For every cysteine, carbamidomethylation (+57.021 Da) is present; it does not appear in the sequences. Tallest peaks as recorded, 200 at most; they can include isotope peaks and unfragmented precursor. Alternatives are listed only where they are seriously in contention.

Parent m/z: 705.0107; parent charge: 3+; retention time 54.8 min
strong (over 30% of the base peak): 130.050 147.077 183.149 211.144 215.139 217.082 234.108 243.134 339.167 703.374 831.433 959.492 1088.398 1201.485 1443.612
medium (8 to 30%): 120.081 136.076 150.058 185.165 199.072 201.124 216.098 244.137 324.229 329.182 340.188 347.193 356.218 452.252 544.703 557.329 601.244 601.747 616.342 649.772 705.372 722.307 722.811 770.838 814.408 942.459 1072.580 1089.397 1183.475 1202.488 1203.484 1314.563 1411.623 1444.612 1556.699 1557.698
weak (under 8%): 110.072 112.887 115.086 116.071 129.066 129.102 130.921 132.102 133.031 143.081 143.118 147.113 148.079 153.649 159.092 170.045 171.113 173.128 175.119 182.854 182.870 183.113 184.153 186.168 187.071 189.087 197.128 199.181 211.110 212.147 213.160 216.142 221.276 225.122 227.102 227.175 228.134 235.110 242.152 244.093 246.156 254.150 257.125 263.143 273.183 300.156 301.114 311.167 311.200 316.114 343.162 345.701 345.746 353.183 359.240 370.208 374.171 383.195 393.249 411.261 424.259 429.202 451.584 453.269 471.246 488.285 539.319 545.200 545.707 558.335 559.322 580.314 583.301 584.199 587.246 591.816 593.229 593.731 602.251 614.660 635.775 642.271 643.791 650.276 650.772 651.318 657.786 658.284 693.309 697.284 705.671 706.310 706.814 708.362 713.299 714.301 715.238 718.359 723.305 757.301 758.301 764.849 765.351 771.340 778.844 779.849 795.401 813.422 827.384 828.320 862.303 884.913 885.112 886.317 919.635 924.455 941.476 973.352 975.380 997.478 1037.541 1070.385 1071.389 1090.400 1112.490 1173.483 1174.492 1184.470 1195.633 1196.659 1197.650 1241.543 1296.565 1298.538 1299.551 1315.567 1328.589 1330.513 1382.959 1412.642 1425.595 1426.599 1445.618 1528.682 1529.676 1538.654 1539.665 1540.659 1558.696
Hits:
* LEIPEFMHDESDIPILSQ | 90%
Monoisotopic mass: 2112.0085 Da | Precursor error: +0.8 ppm | Backbone bonds with an ion: 12 of 17 | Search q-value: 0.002 | Organism: Saccharomyces cerevisiae | Measured neutral mass: 2112.010 Da | Order not fixed by the main ion series: L1-E2, E5-H8, D9-E10
Assigned peaks:
147.077 y(1)+
234.108 y(2)+
347.193 y(3)+
557.329 y(5)+
243.134 b(2)+
356.218 b(3)+
453.269 b(4)+
997.478 b(8)+
1241.543 b(10)+
1328.589 b(11)+
1443.612 b(12)+
722.307 b(12)++
1556.699 b(13)+
778.844 b(13)++
827.384 b(14)++
129.066 y(1)-H2O+
130.050 y(1)-NH3+
216.098 y(2)-H2O+
217.082 y(2)-NH3+
329.182 y(3)-H2O+
539.319 y(5)-H2O+
225.122 b(2)-H2O+
1425.595 b(12)-H2O+
713.299 b(12)-H2O++
215.139 a(2)+
324.229 int IPI
340.188 int EIP
374.171 int PEF
411.261 int PILS
642.271 int PEFMH
757.301 int PEFMHD
110.072 imm(H)
120.081 imm(F)
148.079 y(1)+ M+1
216.142 a(2)+ M+1
235.110 y(2)+ M+1
244.137 b(2)+ M+1
558.335 y(5)+ M+1
722.811 b(12)++ M+1
758.301 int PEFMHD M+1
1426.599 b(12)-H2O+ M+1
1444.612 b(12)+ M+1
1445.618 b(12)+ M+2
1557.698 b(13)+ M+1
1558.696 b(13)+ M+2

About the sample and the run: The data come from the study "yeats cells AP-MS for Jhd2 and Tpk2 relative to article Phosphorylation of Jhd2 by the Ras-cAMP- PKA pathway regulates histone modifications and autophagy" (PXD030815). Material from Saccharomyces cerevisiae was analysed. Yeast grown in YPD to OD600 1.0; bead-beater lysis; anti-FLAG or IgG bead pull-down of tagged bait; on-bead reduction, alkylation, trypsin digestion; C18 desalting; nanoLC (PepMap C18, 70 min gradient) on Q Exactive HF, DDA; Proteome Discoverer search with phosphosites. Conditions of this sample: material: affinity-purified protein complexes from cell lysate; medium: YPD rich medium; time: grown to OD600 1.0; extract: anti-FLAG or IgG bead affinity purification, on-bead trypsin digest. Enzyme: trypsin. Instrument: Q Exactive HF, HCD.